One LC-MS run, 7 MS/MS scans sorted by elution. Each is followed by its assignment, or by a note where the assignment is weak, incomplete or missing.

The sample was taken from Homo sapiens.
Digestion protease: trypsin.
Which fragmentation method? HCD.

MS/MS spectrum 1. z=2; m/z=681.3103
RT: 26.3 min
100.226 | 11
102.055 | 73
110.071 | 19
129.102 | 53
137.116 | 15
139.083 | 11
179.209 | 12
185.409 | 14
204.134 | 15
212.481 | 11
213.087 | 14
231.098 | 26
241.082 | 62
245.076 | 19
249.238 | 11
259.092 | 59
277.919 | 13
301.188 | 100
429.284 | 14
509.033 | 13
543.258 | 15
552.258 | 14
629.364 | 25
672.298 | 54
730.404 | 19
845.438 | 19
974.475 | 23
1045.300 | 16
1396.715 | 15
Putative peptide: EEEEDTAEKPGK
Reliability: 0.99
Not ruled out: -
Formula: C55H88N14O26; Calculated monoisotopic mass: 1360.5994 Da; Precursor mass error: +4.9 ppm; Measured neutral mass: 1360.606 Da
Peak assignments:
m/z 102.055: a1
m/z 129.102: y1-H2O
m/z 204.134: y2
m/z 231.098: a2
m/z 241.082: b2-H2O
m/z 245.076: internal-ED
m/z 259.092: b2
m/z 301.188: y3
m/z 429.284: y4
m/z 543.258: y10-H2O++
m/z 552.258: y10++
m/z 629.364: y6
m/z 672.298: parent-H2O++
m/z 730.404: y7
m/z 845.438: y8
m/z 974.475: y9

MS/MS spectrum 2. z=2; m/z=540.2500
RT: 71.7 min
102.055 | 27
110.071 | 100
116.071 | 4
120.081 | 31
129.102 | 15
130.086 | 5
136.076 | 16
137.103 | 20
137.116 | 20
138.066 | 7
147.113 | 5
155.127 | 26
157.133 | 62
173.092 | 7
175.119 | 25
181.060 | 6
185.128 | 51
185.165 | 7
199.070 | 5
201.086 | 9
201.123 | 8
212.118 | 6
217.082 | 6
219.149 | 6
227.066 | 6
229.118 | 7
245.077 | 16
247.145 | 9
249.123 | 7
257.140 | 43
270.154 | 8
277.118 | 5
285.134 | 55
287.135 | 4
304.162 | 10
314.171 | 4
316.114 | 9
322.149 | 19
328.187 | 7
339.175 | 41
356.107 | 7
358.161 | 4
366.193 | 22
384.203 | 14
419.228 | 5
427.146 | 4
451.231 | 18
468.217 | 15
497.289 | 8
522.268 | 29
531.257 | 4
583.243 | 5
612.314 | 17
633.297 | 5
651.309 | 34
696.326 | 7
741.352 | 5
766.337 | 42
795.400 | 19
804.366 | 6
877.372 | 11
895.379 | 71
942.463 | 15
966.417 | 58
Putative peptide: LAEDEAFQ(deam)R
Reliability: 0.99
Not ruled out: -
Formula: C46H70N12O18; Calculated monoisotopic mass: 1078.4931 Da; Precursor mass error: -7.1 ppm; Measured neutral mass: 1078.485 Da
Peak assignments:
m/z 102.055: immonium E
m/z 120.081: immonium F
m/z 157.133: a2
m/z 173.092: internal-AE-CO
m/z 175.119: y1
m/z 185.128: b2
m/z 201.086: internal-AE
m/z 217.082: internal-ED-CO
m/z 227.066: internal-ED-H2O
m/z 245.077: internal-ED
m/z 249.123: internal-FQ(deam)-CO
m/z 277.118: internal-FQ(deam)
m/z 287.135: y2-NH3
m/z 304.162: y2
m/z 314.171: b3
m/z 316.114: internal-AED
m/z 451.231: y3
m/z 522.268: y4
m/z 633.297: y5-H2O
m/z 651.309: y5
m/z 766.337: y6
m/z 877.372: y7-H2O
m/z 895.379: y7
m/z 966.417: y8

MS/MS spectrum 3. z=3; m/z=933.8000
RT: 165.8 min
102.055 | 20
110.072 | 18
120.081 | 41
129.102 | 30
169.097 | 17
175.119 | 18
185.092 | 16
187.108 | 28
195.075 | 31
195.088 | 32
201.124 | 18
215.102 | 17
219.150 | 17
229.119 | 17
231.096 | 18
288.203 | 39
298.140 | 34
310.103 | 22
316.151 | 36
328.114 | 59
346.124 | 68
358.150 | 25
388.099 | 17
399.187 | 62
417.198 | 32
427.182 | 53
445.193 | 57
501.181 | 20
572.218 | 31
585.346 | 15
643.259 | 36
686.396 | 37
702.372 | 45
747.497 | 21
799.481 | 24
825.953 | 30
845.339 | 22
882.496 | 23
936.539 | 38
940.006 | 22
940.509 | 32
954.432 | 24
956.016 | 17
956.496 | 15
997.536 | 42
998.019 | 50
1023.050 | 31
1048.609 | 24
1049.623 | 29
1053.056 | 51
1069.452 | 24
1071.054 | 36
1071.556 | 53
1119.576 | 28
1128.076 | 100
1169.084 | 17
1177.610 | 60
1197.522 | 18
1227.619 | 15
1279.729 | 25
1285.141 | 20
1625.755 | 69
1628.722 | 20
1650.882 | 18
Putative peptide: ETDVVNFDDIASSENLLHLTANRPK picked at isotope +1
Reliability: 0.90
Not ruled out: -
Formula: C120H192N34O43; Calculated monoisotopic mass: 2797.3883 Da; Measured neutral mass: 2798.378 Da (M+1 peak)
Peak assignments:
m/z 102.055: a1
m/z 110.072: immonium H
m/z 120.081: immonium F
m/z 129.102: y1-H2O
m/z 187.108: internal-DV-CO
m/z 201.124: internal-DI-CO
m/z 215.102: internal-DV
m/z 229.119: internal-DI
m/z 231.096: b2
m/z 298.140: internal-TDV-H2O
m/z 316.151: internal-TDV
m/z 328.114: b3-H2O
m/z 346.124: b3
m/z 417.198: a4
m/z 427.182: b4-H2O
m/z 445.193: b4
m/z 585.346: y5
m/z 686.396: y6
m/z 799.481: y7
m/z 825.953: y15++
m/z 882.496: y16++
m/z 936.539: y8
m/z 940.006: y17++
m/z 940.509: y17++ iso1
m/z 1049.623: y9
m/z 1071.054: y19++
m/z 1071.556: y19++ iso1
m/z 1128.076: y20++
m/z 1177.610: y21++
m/z 1650.882: y15

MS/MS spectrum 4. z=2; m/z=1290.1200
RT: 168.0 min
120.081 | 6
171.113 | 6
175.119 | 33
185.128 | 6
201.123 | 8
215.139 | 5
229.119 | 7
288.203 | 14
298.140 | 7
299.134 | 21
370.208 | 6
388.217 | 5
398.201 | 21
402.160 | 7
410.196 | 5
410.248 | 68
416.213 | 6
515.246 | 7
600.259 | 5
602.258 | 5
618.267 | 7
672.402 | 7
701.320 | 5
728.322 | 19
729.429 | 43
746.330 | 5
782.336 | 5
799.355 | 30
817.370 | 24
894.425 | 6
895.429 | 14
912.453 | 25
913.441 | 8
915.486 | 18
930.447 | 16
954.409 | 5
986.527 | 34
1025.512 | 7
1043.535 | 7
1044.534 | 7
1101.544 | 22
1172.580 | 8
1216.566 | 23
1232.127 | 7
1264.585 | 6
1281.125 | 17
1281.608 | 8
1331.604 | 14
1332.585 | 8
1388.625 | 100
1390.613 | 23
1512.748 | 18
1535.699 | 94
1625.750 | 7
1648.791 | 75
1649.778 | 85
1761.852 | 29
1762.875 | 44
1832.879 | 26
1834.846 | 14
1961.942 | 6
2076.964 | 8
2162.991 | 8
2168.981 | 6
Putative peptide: TGGTVSDQALLFGDDDAGEGPSSLIR picked at isotope +1
Reliability: 0.90
Not ruled out: -
Formula: C108H172N30O43; Calculated monoisotopic mass: 2577.2195 Da; Measured neutral mass: 2578.225 Da (M+1 peak)
Peak assignments:
m/z 120.081: immonium F
m/z 175.119: y1
m/z 185.128: internal-AL
m/z 201.123: internal-TV
m/z 288.203: y2
m/z 299.134: b4-H2O
m/z 388.217: a5
m/z 398.201: b5-H2O
m/z 402.160: internal-SDQA
m/z 416.213: b5
m/z 600.259: b7-H2O
m/z 618.267: b7
m/z 672.402: y6
m/z 728.322: b8-H2O
m/z 729.429: y7
m/z 746.330: b8
m/z 799.355: b9-H2O
m/z 817.370: b9
m/z 912.453: b10-H2O
m/z 913.441: b10-NH3
m/z 915.486: y9
m/z 930.447: b10
m/z 986.527: y10
m/z 1025.512: b11-H2O
m/z 1043.535: b11
m/z 1044.534: b11 iso1
m/z 1101.544: y11
m/z 1172.580: b12-H2O
m/z 1216.566: y12
m/z 1281.125: parent-NH3++
m/z 1331.604: y13
m/z 1388.625: y14
m/z 1535.699: y15
m/z 1648.791: y16
m/z 1761.852: y17
m/z 1832.879: y18
m/z 2162.991: y21

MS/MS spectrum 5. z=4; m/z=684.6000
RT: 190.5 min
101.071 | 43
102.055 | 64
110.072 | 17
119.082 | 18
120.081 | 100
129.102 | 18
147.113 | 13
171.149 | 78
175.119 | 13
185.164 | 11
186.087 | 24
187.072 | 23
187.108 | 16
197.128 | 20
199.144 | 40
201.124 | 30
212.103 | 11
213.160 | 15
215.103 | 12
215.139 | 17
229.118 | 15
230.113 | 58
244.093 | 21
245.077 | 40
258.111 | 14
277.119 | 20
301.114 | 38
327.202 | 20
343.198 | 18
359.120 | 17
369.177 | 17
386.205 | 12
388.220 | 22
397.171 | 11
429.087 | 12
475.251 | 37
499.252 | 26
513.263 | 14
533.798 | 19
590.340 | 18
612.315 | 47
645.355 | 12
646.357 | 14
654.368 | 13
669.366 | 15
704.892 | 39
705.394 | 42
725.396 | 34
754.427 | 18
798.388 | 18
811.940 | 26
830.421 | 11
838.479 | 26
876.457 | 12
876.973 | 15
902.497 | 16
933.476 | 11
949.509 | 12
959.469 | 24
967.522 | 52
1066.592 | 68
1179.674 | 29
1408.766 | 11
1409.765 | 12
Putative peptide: VVQGDIGEANEDVTQIVEILHSGPSK picked at isotope +1
Reliability: 0.55
Not ruled out: VVQGDIGEAN(deam)EDVTQIVEILHSGPSK (0.35)
The 1 Da shift has two readings: isotope or deamidation.
Measured neutral mass: 2734.371 Da (M+1 peak)
Peak assignments for the first candidate:
m/z 101.071: immonium Q
m/z 102.055: immonium E
m/z 110.072: immonium H
m/z 129.102: y1-H2O
m/z 147.113: y1
m/z 171.149: a2
m/z 185.164: internal-IV-CO
m/z 186.087: internal-QG
m/z 187.072: internal-GE
m/z 187.108: internal-DV-CO
m/z 199.144: b2
m/z 201.124: internal-VT
m/z 212.103: internal-TQ-H2O
m/z 213.160: internal-IV
m/z 215.103: internal-DV
m/z 229.118: internal-DI
m/z 230.113: internal-TQ
m/z 244.093: internal-NE
m/z 245.077: internal-ED
m/z 258.111: internal-GEA
m/z 301.114: internal-QGD
m/z 327.202: b3
m/z 343.198: internal-TQI
m/z 359.120: internal-NED
m/z 388.220: y4
m/z 475.251: y5
m/z 499.252: b5
m/z 533.798: y10++
m/z 590.340: y11++
m/z 612.315: y6
m/z 645.355: y12-H2O++
m/z 654.368: y12++
m/z 704.892: y13++
m/z 705.394: y13++ iso1
m/z 725.396: y7
m/z 754.427: y14++
m/z 811.940: y15++
m/z 838.479: y8
m/z 876.457: y16++
m/z 933.476: y17++
m/z 949.509: y9-H2O
m/z 967.522: y9
m/z 1066.592: y10
m/z 1179.674: y11
m/z 1408.766: y13
m/z 1409.765: y13 iso1

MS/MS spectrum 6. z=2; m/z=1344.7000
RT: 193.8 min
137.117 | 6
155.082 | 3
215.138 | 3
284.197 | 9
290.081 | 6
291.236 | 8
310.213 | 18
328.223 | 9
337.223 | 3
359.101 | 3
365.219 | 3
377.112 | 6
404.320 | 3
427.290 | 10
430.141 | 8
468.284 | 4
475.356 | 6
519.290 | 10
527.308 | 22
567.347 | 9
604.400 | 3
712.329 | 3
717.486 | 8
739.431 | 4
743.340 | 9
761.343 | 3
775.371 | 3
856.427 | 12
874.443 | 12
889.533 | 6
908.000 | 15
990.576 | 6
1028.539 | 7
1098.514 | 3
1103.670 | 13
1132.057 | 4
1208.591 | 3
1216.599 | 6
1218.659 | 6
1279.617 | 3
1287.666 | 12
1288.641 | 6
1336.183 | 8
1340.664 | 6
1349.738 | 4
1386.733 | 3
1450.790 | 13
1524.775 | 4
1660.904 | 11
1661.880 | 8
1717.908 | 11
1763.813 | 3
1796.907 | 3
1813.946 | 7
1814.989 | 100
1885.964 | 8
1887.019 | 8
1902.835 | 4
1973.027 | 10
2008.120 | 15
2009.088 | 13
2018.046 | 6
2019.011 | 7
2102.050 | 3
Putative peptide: LTLVC(cam)ESAPGPITM(ox)DLTGDLEALKK
Reliability: 0.90
Not ruled out: -
Formula: C116H198N28O40S2; Calculated monoisotopic mass: 2687.3762 Da; Precursor mass error: +3.5 ppm; Measured neutral mass: 2687.385 Da
Peak assignments:
m/z 155.082: internal-PG
m/z 215.138: b2
m/z 290.081: internal-C(cam)E
m/z 310.213: b3-H2O
m/z 328.223: b3
m/z 359.101: internal-C(cam)ES-H2O
m/z 365.219: internal-PGPI
m/z 377.112: internal-C(cam)ES
m/z 427.290: b4
m/z 856.427: b8-H2O
m/z 874.443: b8
m/z 908.000: y17++
m/z 1279.617: y24-NH3++
m/z 1336.183: parent-NH3++
m/z 1660.904: y15
m/z 1717.908: y16
m/z 1814.989: y17
m/z 1885.964: y18
m/z 1973.027: y19
m/z 2102.050: y20

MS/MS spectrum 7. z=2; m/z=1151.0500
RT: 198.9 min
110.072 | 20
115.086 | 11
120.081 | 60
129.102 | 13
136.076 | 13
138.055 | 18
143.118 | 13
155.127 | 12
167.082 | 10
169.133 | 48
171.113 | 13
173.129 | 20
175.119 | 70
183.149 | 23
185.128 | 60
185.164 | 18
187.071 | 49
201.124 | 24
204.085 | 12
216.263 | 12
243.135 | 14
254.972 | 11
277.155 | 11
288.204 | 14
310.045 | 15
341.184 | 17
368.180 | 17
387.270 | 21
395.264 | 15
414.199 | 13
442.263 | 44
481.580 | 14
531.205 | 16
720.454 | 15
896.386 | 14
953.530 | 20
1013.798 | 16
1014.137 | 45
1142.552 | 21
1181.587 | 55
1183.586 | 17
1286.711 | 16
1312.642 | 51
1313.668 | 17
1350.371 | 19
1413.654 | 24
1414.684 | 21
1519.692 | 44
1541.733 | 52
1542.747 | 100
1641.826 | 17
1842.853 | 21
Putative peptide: GESLADSVQTMSC(cam)YADVVVLR picked at isotope +1
Reliability: 0.90
Not ruled out: -
Formula: C96H158N26O35S2; Calculated monoisotopic mass: 2299.0824 Da; Measured neutral mass: 2300.085 Da (M+1 peak)
Peak assignments:
m/z 136.076: immonium Y
m/z 175.119: y1
m/z 187.071: b2
m/z 288.204: y2
m/z 387.270: y3
m/z 1181.587: y10
m/z 1312.642: y11
m/z 1541.733: y13
m/z 1542.747: y13 iso1
m/z 1842.853: y16